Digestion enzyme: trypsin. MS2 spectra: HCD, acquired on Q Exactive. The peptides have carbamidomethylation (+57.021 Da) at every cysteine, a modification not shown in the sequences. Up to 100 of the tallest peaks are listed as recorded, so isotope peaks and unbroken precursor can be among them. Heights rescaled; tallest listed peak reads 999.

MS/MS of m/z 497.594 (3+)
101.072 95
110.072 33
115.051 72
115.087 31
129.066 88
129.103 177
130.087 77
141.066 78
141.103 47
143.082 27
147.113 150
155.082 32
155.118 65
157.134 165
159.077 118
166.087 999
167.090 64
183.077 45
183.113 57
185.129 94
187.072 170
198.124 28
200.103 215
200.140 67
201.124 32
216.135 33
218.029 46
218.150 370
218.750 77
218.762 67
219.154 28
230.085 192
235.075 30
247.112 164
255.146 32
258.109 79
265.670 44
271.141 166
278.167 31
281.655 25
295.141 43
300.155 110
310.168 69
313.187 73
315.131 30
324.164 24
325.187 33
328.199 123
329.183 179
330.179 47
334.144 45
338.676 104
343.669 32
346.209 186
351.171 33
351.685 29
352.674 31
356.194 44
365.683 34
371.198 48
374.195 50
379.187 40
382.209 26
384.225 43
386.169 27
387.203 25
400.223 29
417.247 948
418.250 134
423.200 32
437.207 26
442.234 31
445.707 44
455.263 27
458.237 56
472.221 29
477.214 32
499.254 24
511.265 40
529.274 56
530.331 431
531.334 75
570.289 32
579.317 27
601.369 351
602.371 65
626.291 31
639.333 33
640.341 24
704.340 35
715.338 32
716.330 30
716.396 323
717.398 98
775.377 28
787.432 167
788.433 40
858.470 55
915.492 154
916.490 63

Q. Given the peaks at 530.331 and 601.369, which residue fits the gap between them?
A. Measured gap 71.038 versus residue mass 71.037: a match to alanine (A).

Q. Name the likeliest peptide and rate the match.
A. VM(+15.99)SK(+114.04)GAADAIAQAK (99%)

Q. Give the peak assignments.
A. imm. Q (101.072), int(AA-CO) (115.087), int(GA) (129.066), y1-H2O (129.103), y1-NH3 (130.087), int(AA) (143.082), y1 (147.113), int(AI-CO) (157.134), int(AD-CO) (159.077), b2-CH4SO (183.113), int(AI) (185.129), int(AD) (187.072), int(AQ) (200.103), y2-H2O (200.140), y2-NH3 (201.124), y2 (218.150), y2 iso1 (219.154), int(M(+15.99)S) (235.075), b2 (247.112), int(AAD) (258.109), y5 2+ (265.670), int(AQA) (271.141), int(DAI) (300.155), int(IAQ) (313.187), int(GAAD) (315.131), y3-H2O (328.199), y3-NH3 (329.183), int(SK(+114.04)) (330.179), b3 (334.144), b6-H2O 2+ (343.669), y3 (346.209), b6 2+ (352.674), b7-H2O 2+ (379.187), int(AIAQ) (384.225), y4-NH3 (400.223), y4 (417.247), y4 iso1 (418.250), b8 2+ (445.707), int(SK(+114.04)GA) (458.237), b9-H2O 2+ (472.221), int(M(+15.99)SK(+114.04)) (477.214), y5 (530.331), y5 iso1 (531.334), y11 2+ (579.317), y6 (601.369), y6 iso1 (602.371), b6-CH4SO (640.341), b6 (704.340), y7 (716.396), y7 iso1 (717.398), b7 (775.377), y8 (787.432), y8 iso1 (788.433), y9 (858.470), y10 (915.492), y10 iso1 (916.490)

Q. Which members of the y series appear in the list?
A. y1, y2, y3, y4, y5, y6, y7, y8, y9, y10 and y11.

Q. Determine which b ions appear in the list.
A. b2, b3, b6, b7 and b8.

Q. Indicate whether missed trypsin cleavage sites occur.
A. No missed cleavages.

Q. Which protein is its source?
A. Dihydropyrimidinase-related protein 4 (DPYSL4, O14531), residues 255 to 268.